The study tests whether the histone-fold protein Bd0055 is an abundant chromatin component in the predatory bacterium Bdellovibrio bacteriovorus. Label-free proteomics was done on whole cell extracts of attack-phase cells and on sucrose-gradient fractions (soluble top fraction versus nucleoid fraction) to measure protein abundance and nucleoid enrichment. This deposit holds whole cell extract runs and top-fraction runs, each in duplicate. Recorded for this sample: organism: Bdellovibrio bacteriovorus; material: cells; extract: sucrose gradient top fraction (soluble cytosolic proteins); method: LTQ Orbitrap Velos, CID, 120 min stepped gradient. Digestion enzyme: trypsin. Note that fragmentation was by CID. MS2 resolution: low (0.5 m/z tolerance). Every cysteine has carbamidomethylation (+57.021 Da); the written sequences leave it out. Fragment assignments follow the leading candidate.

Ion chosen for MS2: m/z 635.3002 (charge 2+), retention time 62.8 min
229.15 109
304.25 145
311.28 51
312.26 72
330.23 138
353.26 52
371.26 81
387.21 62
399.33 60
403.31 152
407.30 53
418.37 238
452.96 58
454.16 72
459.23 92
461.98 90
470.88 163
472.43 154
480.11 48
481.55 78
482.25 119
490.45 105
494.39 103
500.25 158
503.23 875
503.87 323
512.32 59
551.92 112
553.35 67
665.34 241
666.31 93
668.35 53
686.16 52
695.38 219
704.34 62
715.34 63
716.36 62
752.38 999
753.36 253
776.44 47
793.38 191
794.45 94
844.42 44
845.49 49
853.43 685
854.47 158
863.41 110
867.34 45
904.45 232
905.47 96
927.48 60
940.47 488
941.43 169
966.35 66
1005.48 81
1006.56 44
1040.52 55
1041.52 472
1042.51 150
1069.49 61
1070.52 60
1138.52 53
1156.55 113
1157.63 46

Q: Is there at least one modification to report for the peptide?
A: No reportable modification.

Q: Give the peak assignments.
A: 304.25 = y2 +ER | 403.31 = y3 +V | 695.38 = y5 +EY | 752.38 = y6 +G | 853.43 = y7 +T | 940.47 = y8 +S | 470.88 = y8++ | 1041.52 = y9 +T | 1156.55 = y10 +D | 229.15 = b2 +ID | 330.23 = b3 +T | 704.34 = b7 | 867.34 = b8 +Y | 966.35 = b9 +V | 418.37 = y7-H2O++ | 512.32 = y9-H2O++ | 1138.52 = y10-H2O | 312.26 = b3-H2O | 399.33 = b4-H2O | 500.25 = b5-H2O | 753.36 = y6 isotope | 854.47 = y7 isotope | 941.43 = y8 isotope | 1042.51 = y9 isotope | 1157.63 = y10 isotope

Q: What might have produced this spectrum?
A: IDTSTGEYVER
Reliability: 99%
Competing matches: -

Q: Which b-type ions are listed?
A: b2, b3, b7, b8 and b9.